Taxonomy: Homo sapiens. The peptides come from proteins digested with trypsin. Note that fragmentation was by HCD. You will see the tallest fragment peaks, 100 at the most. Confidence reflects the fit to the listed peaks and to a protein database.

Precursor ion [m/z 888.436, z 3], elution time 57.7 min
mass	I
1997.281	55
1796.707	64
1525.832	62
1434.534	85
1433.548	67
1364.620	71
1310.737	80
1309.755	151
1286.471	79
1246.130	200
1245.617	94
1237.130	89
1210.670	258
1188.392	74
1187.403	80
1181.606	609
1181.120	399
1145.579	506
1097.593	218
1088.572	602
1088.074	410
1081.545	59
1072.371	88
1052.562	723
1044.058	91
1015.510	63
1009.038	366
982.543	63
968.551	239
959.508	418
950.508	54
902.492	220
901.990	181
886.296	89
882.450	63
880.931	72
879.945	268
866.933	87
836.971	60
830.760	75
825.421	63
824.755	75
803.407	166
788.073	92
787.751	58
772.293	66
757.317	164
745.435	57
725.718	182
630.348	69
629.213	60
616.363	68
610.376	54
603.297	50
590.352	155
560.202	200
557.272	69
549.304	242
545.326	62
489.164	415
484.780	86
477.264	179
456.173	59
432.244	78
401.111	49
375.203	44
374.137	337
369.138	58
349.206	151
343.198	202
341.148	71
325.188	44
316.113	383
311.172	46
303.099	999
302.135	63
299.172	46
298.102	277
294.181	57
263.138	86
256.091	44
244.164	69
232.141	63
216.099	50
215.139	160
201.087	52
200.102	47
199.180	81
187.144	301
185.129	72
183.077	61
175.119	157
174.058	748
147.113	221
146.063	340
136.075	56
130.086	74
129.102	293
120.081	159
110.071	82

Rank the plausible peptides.
[Acetyl]-MEADASVDMFSKVLEHQLLQTTK [99%]

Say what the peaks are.
110.07 = immonium H | 120.08 = immonium F | 129.10 = y1-18 | 130.09 = y1-17 | 146.06 = a1 | 147.11 = y1 | 174.06 = b1 | 183.08 = internal EA-18 | 201.09 = internal EA | 298.10 = internal EAD-18 | 302.14 = internal SVD | 303.10 = b2 | 316.11 = internal EAD | 325.19 = internal LQT-18 | 343.20 = internal LQT | 349.21 = y3 | 374.14 = b3 | 477.26 = y4 | 484.78 = y8^2+ | 489.16 = b4 | 549.30 = y9^2+ | 560.20 = b5 | 590.35 = y5 | 629.21 = b6-18 | 830.76 = y22^3+ | 882.45 = p-18^3+ | 901.99 = y15^2+ | 902.49 = y15^2+ iso1 | 950.51 = y16-18^2+ | 959.51 = y16^2+ | 968.55 = y8 | 1009.04 = y17^2+ | 1044.06 = y18-17^2+ | 1052.56 = y18^2+ | 1088.07 = y19^2+ | 1088.57 = y19^2+ iso1 | 1097.59 = y9 | 1145.58 = y20^2+ | 1181.12 = y21^2+ | 1210.67 = y10 | 1237.13 = y22-17^2+ | 1245.62 = y22^2+ | 1246.13 = y22^2+ iso1 | 1309.76 = y11